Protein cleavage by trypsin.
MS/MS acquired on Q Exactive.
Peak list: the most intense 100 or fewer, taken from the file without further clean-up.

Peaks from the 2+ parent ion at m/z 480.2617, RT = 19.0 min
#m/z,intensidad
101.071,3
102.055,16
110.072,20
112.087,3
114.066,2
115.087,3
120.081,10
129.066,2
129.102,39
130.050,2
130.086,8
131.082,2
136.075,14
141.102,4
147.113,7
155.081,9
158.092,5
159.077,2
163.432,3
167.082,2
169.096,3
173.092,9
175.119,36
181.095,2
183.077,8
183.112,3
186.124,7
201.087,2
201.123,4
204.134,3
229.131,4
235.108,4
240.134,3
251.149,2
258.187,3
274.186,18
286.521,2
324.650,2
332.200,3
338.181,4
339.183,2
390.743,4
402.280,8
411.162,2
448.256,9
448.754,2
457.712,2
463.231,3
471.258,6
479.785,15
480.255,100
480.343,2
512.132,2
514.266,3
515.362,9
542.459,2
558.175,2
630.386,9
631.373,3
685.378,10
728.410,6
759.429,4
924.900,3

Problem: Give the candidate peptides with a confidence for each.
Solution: EAEDLKVR
Estimated confidence: near certain

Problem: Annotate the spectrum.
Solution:
mz,ion
102.06,a1
112.09,imm(R-NH3)
158.09,y1-NH3
173.09,a2
175.12,y1
183.08,b2-H2O
201.09,b2
258.19,y4²⁺
274.19,y2
402.28,y3
471.26,precursor-H2O²⁺
515.36,y4
630.39,y5
759.43,y6

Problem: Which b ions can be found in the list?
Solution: b2.